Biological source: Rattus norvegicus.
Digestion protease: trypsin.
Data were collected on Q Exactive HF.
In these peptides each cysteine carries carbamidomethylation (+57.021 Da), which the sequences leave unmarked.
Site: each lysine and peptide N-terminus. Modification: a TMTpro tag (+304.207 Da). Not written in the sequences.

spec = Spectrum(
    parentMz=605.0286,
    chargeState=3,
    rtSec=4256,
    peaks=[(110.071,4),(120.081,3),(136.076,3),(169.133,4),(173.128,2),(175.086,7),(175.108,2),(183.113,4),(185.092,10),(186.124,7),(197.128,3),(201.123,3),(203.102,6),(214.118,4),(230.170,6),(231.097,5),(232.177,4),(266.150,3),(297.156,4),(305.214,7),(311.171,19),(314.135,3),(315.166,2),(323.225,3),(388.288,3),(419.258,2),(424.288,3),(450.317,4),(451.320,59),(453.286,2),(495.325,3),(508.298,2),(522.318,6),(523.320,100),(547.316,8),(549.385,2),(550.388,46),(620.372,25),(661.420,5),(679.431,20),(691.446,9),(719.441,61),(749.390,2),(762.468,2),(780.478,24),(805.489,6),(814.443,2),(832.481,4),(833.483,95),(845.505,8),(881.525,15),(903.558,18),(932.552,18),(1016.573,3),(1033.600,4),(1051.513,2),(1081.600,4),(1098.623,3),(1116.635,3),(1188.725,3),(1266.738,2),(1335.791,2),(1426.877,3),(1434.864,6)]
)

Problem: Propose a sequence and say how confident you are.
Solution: FAPVNVTTEVK
Match confidence: 99%

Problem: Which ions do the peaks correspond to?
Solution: 120.081 = imm F; 169.133 = int(PV-CO); 173.128 = int(VT-CO); 175.108 = int(TT-CO); 183.113 = int(VT-H2O); 185.092 = int(TT-H2O); 186.124 = int(VN-CO); 197.128 = int(PV); 201.123 = int(VT); 203.102 = int(TT); 214.118 = int(VN); 231.097 = int(TE); 297.156 = int(NVT-H2O); 305.214 = cleaved tag; 311.171 = int(PVN); 315.166 = int(NVT); 424.288 = a1; 451.320 = y1; 495.325 = a2; 523.320 = b2; 550.388 = y2; 620.372 = b3; 661.420 = y3-H2O; 679.431 = y3; 691.446 = a4; 719.441 = b4; 762.468 = y4-H2O; 780.478 = y4; 805.489 = a5; 833.483 = b5; 881.525 = y5; 932.552 = b6; 1016.573 = b7-NH3; 1033.600 = b7; 1116.635 = b8-H2O

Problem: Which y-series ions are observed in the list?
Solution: y1, y2, y3, y4 and y5.

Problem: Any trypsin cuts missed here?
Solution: Count: 0.